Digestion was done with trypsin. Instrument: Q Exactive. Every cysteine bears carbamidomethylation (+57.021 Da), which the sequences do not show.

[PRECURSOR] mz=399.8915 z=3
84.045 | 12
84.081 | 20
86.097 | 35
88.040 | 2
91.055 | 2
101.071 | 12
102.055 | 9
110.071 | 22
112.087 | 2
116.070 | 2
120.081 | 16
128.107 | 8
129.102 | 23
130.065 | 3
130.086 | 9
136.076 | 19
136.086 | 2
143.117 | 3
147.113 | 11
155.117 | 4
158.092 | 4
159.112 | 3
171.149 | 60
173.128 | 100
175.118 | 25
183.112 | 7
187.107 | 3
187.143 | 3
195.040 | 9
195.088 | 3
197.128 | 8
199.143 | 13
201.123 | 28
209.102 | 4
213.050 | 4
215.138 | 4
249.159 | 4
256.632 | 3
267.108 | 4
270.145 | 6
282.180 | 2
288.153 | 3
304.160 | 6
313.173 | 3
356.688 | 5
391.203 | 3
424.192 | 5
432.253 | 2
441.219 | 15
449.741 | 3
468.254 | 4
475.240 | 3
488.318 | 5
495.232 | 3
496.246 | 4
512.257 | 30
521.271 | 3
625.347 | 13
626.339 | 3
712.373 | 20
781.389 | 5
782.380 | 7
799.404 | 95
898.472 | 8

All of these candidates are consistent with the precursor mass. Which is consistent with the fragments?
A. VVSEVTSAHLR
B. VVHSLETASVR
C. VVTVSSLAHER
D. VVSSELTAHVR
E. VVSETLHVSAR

C, which is VVTVSSLAHER.

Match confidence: very high
Ion assignments:
  84.045 imm. E-H2O
  86.097 imm. L/I
  102.055 imm. E
  110.071 imm. H
  112.087 imm. R-NH3
  158.092 y1-NH3
  159.112 internal VS-CO
  171.149 a2
  173.128 internal VT-CO
  175.118 y1
  183.112 internal VT-H2O
  187.107 internal VS
  199.143 b2
  201.123 internal VT
  209.102 internal AH
  256.632 y4 2+
  267.108 internal HE
  270.145 internal TVS-H2O
  282.180 b3-H2O
  288.153 internal TVS
  304.160 y2
  313.173 y5 2+
  356.688 y6 2+
  391.203 y7-H2O 2+
  424.192 y3-NH3
  441.219 y3
  449.741 y8 2+
  495.232 y4-NH3
  512.257 y4
  712.373 y6
  781.389 y7-H2O
  782.380 y7-NH3
  799.404 y7
  898.472 y8